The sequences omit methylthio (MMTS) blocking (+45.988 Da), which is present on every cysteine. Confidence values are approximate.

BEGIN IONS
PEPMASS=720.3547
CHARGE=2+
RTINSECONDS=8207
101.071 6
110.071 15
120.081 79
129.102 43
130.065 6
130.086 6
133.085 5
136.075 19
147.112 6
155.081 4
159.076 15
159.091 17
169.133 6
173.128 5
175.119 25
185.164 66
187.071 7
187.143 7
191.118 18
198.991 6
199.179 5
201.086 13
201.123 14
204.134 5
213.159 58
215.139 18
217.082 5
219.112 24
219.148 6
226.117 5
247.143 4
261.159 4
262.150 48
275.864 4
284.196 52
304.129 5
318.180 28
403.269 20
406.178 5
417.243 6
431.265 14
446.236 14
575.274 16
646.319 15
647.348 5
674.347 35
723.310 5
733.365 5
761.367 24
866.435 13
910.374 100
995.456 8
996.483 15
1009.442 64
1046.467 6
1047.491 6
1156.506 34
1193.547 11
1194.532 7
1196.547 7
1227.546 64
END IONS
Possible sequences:
1. IVAFVCSPISDSR 0.99
Precursor error: -0.0 ppm; Backbone bonds with an ion: 7 of 12; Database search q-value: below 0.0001; Protein match: 26S proteasome regulatory subunit RPN10 (RPN10, P38886); Protein positions: 110-122
What each peak is: 910.374 -> y8 | 120.081 -> immonium F | 185.164 -> a2 | 1009.442 -> y9 | 1227.546 -> y11 | 213.159 -> b2 | 284.196 -> b3 | 262.150 -> y2 | 674.347 -> y6 | 1156.506 -> y10 | 318.180 -> internal-VAF | 175.119 -> y1 | 219.112 -> internal-AF | 403.269 -> a4 | 191.118 -> internal-AF-CO | 431.265 -> b4 | 201.123 -> internal-IS | 219.148 -> internal-FV-CO | 173.128 -> internal-IS-CO | 247.143 -> internal-FV

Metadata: The material is from Saccharomyces cerevisiae. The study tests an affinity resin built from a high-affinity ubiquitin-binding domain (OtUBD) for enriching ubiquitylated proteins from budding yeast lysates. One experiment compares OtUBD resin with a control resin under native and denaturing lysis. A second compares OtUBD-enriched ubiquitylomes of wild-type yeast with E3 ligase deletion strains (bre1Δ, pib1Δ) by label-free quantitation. Digestion protease: trypsin. Instrument for these spectra: Q Exactive.